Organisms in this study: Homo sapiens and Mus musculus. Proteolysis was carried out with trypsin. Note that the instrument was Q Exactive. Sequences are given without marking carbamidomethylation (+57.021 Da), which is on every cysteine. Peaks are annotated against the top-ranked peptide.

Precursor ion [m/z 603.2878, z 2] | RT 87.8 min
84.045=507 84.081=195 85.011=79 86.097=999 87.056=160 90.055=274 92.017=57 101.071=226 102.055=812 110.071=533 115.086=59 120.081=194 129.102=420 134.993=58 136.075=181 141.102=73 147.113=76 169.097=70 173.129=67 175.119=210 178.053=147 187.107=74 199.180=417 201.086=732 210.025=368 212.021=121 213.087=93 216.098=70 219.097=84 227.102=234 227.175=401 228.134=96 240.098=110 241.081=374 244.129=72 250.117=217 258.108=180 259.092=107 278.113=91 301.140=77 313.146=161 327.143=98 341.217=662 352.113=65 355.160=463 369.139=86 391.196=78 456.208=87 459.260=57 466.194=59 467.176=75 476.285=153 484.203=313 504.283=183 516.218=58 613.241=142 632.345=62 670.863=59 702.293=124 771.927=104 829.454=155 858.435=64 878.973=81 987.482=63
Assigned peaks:
| m/z | ion |
|---|---|
| 90.055 | y1 |
| 219.097 | y2 |
| 702.293 | y6 |
| 227.175 | b2 |
| 341.217 | b3 |
| 504.283 | b4 |
| 858.435 | b7 |
| 987.482 | b8 |
| 201.086 | y2-H2O |
| 199.180 | a2 |
| 476.285 | a4 |
| 355.160 | internal-PEQ |
| 391.196 | internal-LNY |
| 484.203 | internal-PEQE |
| 613.241 | internal-PEQEE |
| 84.045 | imm(E-H2O) |
| 86.097 | imm(L/I) |
| 87.056 | imm(N) |
| 101.071 | imm(Q) |
| 102.055 | imm(E) |
| 136.075 | imm(Y) |
Shortlist:
1. ILNYPEQEEA - secure
PTMs: none
Elemental formula: C53H80N12O20
Mass error: -0.1 ppm
Explained intensity: 55%
Bonds covered: 6 of 9
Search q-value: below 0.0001
Observed mass: 1204.561 Da
Residues the ladder does not order: P5-Q7